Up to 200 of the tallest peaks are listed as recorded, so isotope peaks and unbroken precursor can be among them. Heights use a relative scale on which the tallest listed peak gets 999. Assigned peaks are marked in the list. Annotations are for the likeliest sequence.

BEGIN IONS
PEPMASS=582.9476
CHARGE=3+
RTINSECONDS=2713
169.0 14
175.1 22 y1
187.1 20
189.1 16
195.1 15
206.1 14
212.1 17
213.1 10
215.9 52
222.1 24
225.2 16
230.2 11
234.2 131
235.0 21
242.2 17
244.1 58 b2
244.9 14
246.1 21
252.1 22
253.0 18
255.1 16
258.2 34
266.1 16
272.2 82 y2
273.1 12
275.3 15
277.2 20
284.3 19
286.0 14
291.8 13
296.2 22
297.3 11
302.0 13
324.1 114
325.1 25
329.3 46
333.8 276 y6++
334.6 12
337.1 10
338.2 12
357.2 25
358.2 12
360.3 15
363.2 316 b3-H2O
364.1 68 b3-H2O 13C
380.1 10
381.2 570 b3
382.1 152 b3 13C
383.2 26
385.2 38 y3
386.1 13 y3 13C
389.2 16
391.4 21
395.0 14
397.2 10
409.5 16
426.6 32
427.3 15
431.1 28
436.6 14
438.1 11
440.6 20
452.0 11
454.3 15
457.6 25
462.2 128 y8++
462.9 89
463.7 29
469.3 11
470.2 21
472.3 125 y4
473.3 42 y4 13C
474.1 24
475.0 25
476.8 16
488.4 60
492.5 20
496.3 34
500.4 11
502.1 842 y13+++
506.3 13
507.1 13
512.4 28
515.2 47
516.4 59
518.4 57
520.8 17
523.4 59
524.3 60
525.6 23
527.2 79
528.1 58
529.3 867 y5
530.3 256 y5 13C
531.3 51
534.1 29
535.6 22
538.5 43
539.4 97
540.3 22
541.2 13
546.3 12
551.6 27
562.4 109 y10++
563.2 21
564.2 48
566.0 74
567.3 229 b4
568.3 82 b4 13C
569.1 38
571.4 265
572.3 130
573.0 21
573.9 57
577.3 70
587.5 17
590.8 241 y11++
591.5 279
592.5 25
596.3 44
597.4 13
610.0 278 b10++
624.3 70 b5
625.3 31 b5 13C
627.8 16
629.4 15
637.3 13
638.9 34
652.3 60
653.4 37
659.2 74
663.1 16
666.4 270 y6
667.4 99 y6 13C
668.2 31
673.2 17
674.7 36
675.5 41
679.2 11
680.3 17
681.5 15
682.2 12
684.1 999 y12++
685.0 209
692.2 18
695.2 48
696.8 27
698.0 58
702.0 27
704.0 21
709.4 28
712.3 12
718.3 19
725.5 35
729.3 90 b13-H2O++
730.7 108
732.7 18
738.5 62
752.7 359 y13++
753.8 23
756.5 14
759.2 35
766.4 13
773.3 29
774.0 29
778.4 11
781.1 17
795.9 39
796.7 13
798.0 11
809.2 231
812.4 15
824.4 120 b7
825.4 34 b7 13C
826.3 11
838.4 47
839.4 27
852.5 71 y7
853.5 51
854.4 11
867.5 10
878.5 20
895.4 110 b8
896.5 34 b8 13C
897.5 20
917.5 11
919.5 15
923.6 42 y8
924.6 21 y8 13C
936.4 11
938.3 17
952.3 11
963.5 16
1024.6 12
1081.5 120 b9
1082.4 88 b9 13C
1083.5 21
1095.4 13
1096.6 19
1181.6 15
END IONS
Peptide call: GWHWGAEAWHGSLPR (99%)
Modifications: none
Formula: C82H107N25O19
Share of listed intensity explained: 57%
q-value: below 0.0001

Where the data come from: The sample material stems from Cutibacterium granulosum DSM 20700. The sample was digested using trypsin. How were the spectra acquired? On Orbitrap Fusion Lumos, using CID. Fragment m/z values are accurate only to about 0.5.